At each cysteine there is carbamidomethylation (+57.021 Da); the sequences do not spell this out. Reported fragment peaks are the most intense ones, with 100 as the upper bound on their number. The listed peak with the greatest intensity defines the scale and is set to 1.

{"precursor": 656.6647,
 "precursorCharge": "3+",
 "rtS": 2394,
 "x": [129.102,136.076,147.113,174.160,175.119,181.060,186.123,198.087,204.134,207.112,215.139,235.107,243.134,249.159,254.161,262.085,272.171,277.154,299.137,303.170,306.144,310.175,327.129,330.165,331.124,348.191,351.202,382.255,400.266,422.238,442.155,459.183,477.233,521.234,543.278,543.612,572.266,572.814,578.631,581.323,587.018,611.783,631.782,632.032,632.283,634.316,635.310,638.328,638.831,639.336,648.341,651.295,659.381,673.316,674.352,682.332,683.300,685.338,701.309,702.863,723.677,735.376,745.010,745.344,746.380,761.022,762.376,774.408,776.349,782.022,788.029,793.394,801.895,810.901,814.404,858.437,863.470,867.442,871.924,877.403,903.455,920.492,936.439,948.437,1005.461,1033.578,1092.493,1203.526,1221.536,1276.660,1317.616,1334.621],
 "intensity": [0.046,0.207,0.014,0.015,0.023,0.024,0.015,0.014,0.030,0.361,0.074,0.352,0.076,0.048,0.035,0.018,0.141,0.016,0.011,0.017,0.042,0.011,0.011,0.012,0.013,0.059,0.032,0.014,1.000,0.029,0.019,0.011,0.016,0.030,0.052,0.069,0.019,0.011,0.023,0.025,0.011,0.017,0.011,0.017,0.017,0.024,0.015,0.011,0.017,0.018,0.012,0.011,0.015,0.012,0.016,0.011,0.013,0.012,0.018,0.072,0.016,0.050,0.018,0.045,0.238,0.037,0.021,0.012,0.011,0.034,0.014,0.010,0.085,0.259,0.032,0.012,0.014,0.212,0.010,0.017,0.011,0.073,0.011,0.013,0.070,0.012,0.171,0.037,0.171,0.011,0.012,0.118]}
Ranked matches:
* AYIESGADQIGKGYDPRK, 99%
Modifications: none; Elemental formula: C86H134N24O29; Monoisotopic mass: 1966.9749 Da; Mass error: -1.3 ppm; Share of listed intensity explained: 67%; Bonds covered: 13 of 17; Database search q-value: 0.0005; Measured neutral mass: 1966.972 Da
Matched peaks:
ion	m/z
y1-H2O	129.102
imm(Y)	136.076
y1	147.113
internal GK	186.123
a2	207.112
internal IE-CO	215.139
b2	235.107
internal IE	243.134
internal YI-CO	249.159
internal PR	254.161
internal YI	277.154
internal IES	330.165
internal SGAD	331.124
b3	348.191
y3-H2O	382.255
y3	400.266
b4	477.233
y10-NH3²⁺	572.814
y16³⁺	578.631
y10²⁺	581.323
y11²⁺	638.831
y11²⁺ isotope	639.336
y12²⁺	674.352
y13²⁺	702.863
y6	735.376
y14²⁺	746.380
b15-NH3²⁺	776.349
y15-H2O²⁺	801.895
y15²⁺	810.901
y16-H2O²⁺	858.437
y7	863.470
y16²⁺	867.442
y8	920.492
y9	1033.578
y11	1276.660

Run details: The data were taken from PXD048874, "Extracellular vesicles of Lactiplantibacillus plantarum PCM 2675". The sample: organism: Lactiplantibacillus plantarum; strain: PCM 2675; material: extracellular vesicles; medium: MRS agar. Protein cleavage by trypsin. The spectra were recorded on Q Exactive HF.